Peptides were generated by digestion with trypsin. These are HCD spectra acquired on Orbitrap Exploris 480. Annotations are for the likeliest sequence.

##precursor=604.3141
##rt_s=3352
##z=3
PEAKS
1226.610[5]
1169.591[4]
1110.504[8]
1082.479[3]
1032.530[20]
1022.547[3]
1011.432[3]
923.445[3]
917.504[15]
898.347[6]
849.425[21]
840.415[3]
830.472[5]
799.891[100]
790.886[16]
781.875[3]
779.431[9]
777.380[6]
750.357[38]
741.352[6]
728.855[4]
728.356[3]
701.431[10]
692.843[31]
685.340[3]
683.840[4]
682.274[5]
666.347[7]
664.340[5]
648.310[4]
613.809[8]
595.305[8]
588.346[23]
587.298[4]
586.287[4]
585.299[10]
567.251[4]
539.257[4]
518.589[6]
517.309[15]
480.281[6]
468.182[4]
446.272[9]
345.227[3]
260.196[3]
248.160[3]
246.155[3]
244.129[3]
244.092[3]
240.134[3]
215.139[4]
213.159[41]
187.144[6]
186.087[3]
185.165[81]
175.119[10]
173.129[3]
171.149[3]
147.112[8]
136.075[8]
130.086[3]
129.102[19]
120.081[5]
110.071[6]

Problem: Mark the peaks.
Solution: 110.07 [H immonium], 175.12 [y1], 185.17 [a2], 213.16 [b2], 244.13 [internal-AAT], 246.16 [y2], 345.23 [y3], 446.27 [y4], 517.31 [y5], 585.30 [y11++], 588.35 [y6], 613.81 [y12++], 664.34 [y13++], 683.84 [y14-H2O++], 692.84 [y14++], 701.43 [y7], 741.35 [y15-H2O++], 750.36 [y15++], 790.89 [y16-H2O++], 799.89 [y16++], 830.47 [y8], 840.42 [y17-H2O++], 849.43 [y17++], 917.50 [y9], 1032.53 [y10], 1110.50 [b11], 1169.59 [y11], 1226.61 [y12]

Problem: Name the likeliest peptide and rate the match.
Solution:
  IVVDGTGHDSEIAATVAR (confidence 0.99)

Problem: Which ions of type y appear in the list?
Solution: y1, y2, y3, y4, y5, y6, y7, y8, y9, y10, y11, y12, y13, y14, y15, y16 and y17.